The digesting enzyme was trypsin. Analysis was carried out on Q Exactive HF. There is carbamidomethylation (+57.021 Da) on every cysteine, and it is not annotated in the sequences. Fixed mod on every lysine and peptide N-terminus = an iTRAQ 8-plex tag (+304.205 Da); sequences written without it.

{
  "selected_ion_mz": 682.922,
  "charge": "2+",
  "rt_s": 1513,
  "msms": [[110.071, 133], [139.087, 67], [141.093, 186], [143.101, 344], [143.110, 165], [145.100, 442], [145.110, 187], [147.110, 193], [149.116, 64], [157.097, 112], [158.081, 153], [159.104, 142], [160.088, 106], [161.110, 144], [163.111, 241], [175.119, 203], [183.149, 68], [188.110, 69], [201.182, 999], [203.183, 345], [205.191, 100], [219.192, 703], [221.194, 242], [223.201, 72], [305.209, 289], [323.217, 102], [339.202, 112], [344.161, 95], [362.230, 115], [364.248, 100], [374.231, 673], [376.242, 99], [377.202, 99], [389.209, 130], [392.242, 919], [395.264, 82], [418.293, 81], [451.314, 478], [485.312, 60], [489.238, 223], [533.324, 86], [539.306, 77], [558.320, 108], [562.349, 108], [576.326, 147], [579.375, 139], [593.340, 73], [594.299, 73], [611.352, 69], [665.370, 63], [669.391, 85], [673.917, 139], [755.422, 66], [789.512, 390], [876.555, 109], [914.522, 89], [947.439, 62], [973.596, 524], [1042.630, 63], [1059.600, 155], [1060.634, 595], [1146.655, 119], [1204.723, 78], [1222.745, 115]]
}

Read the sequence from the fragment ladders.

Charge 2+ and m/z 682.922 put the neutral mass of the precursor at 1363.829 Da.

y ions: C-terminus first, starting mass water plus a proton (19.018):
y1 451.314: +432.296 = K(+304.21)
y2 579.375: +128.061 = Q
y4 789.512: +210.137 = maybe L/I + P; order not shown
y5 876.555: +87.043 = S
y6 973.596: +97.041 = P
Delta (MH+ - last y): 391.24 = S with the terminal +304.21

b ladder, starting at 1.007 for a proton, read from the N-terminus:
b1 392.242: +391.235 = S with the terminal +304.21
b3 576.326: +184.084 = maybe P + S; order not shown
b? 914.522: +338.196 = residues left unassigned
Between the last b ion and the whole peptide (MH+ - H2O): 432.30 = K(+304.21)

What the steps support is SPS(210.137 Da)QK; they leave the rest open.

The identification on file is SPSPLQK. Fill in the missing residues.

210.137: PL, 210.137 by calculation
The whole peptide comes to 1363.828 Da, against 1363.829 measured.

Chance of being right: 95%
Fragment assignments: internal PLQ (339.202), a1 (364.248), b1 (392.242), y4++ (395.264), y1 (451.314), b3-H2O (558.320), y2-NH3 (562.349), b3 (576.326), y2 (579.375), parent-H2O++ (673.917), y4 (789.512), y5 (876.555), b6 (914.522), y6 (973.596)